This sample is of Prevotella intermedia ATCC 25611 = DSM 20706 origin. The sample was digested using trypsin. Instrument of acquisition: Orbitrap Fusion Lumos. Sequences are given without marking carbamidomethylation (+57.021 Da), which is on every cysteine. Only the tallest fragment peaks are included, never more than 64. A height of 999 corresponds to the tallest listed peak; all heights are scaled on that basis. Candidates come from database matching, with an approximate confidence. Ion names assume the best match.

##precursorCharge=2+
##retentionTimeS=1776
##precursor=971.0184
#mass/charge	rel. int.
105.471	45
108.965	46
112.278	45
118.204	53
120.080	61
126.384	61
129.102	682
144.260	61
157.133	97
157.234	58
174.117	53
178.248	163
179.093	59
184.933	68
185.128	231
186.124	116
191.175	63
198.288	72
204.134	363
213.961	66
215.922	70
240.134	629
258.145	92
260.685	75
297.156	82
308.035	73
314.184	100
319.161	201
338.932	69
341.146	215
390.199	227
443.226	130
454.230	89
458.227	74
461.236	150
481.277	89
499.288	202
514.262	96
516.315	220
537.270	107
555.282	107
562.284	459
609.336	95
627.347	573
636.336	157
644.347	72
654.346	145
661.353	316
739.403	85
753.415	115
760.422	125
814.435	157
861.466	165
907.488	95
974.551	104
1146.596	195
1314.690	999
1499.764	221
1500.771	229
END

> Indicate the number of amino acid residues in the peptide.
Length: 20 residues.

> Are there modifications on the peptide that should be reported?
No modifications to list.

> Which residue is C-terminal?
That is lysine (K).

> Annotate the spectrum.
{"y14": 1314.690, "y1-H2O": 129.102, "internal EK-H2O": 240.134, "b6": 627.347, "y6": 562.284, "y2": 204.134, "y7": 661.353, "b2": 185.128, "y16 13C": 1500.771, "y4": 390.199, "y16": 1499.764, "internal PAGD": 341.146, "b5": 499.288, "y3": 319.161, "y12": 1146.596, "y9": 861.466, "y17++": 814.435, "y5": 461.236, "y5-H2O": 443.226, "y8": 760.422, "y2-H2O": 186.124, "y10": 974.551, "internal KGQ": 314.184, "a2": 157.133, "b6-H2O": 609.336, "internal EK": 258.145, "internal PAGDL": 454.230, "b5-H2O": 481.277, "internal QPA": 297.156}

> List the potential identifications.
LAEKGQPAGDLTVVTAADGK
Match confidence: 99%
Could also be: none close

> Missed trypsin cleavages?
The count is 1, after K4.

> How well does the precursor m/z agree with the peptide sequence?
theoretical_mz=971.0180; error=+0.4 ppm.